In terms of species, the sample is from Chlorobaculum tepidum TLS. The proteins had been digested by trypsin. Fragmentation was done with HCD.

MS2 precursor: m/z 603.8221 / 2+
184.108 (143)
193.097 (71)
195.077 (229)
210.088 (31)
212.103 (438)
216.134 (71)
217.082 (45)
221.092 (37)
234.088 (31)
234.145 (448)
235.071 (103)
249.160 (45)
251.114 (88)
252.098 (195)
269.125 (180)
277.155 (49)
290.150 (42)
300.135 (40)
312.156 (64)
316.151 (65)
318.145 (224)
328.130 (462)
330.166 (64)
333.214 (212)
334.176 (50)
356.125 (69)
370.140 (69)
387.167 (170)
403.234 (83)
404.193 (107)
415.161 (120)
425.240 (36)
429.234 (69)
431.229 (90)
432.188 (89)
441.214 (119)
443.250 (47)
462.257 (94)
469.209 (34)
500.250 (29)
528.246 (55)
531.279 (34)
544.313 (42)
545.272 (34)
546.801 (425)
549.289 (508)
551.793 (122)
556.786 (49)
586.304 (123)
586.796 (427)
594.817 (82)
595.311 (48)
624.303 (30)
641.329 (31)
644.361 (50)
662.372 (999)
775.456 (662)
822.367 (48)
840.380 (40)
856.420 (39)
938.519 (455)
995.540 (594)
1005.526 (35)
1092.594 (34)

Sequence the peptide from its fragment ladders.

The precursor m/z of 603.8221 at charge 2+ translates to a neutral mass of 1205.630 Da.

We read the y series from the C-terminus, starting from water plus a proton (19.018):
y2 234.145: +215.127 = perhaps K + S (order unknown)
y3 333.214: +99.069 = V
y4 462.257: +129.043 = E
y5 549.289: +87.032 = S
y6 662.372: +113.083 = L/I
y7 775.456: +113.084 = L/I
y8 938.519: +163.063 = Y
y9 995.540: +57.021 = G
y10 1092.594: +97.054 = P
Delta (MH+ - last y): 114.04 = N

b ladder as read from the N-terminus, with a proton (1.007) as the base:
b2 212.103: +211.096 = perhaps N + P (order unknown)
b3 269.125: +57.022 = G
b4 432.188: +163.063 = Y
b5 545.272: +113.084 = L/I

Sequence with mass gaps: NPGYLLSEV<gap 215.127>. L = Leu or Ile.

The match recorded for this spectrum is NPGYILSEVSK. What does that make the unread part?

SK weighs 215.127, for the gap of 215.127.
Peptide mass: 1205.629 Da (calculated).

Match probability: 0.99
Ions assigned: 184.108 = a2; 193.097 = internal GY-CO; 195.077 = b2-NH3; 212.103 = b2; 216.134 = y2-H2O; 217.082 = internal SE; 221.092 = internal GY; 234.145 = y2; 249.160 = internal YI-CO; 251.114 = b3-H2O; 252.098 = b3-NH3; 269.125 = b3; 277.155 = internal YI; 312.156 = internal LSE-H2O; 316.151 = internal SEV; 318.145 = internal PGY; 330.166 = internal LSE; 333.214 = y3; 334.176 = internal GYI; 404.193 = a4; 415.161 = b4-NH3; 429.234 = internal LSEV; 431.229 = internal PGYI; 432.188 = b4; 443.250 = internal ILSE; 462.257 = y4; 528.246 = b5-NH3; 531.279 = y5-H2O; 544.313 = internal PGYIL; 545.272 = b5; 546.801 = y10++; 549.289 = y5; 594.817 = p-H2O++; 595.311 = p-NH3++; 641.329 = b6-NH3; 644.361 = y6-H2O; 662.372 = y6; 775.456 = y7; 856.420 = b8-H2O; 938.519 = y8; 995.540 = y9; 1092.594 = y10